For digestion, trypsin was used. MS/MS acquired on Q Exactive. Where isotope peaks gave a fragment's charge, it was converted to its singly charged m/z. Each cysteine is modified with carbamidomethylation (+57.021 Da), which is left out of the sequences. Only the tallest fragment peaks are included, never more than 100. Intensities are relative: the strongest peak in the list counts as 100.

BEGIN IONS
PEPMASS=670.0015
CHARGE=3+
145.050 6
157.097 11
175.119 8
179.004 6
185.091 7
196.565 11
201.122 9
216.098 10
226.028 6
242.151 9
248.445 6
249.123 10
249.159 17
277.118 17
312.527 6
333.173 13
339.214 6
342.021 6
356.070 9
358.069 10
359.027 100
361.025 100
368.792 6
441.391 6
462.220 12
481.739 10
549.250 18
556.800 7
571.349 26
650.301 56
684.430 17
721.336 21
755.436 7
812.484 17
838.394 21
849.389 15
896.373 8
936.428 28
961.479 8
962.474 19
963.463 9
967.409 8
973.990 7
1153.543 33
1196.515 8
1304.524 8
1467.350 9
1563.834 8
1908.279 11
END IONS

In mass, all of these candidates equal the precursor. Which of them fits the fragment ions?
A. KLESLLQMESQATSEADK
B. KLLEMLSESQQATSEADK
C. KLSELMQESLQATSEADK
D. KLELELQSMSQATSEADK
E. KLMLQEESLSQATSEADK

Candidate A: KLESLLQMESQATSEADK.

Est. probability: 0.99
Peak labels:
| m/z | ion |
|---|---|
| 333.173 | y3 |
| 462.220 | y4 |
| 549.250 | y5 |
| 571.349 | b5 |
| 650.301 | y6 |
| 684.430 | b6 |
| 721.336 | y7 |
| 812.484 | b7 |
| 849.389 | y8 |
| 936.428 | y9 |
| 1196.515 | y11 |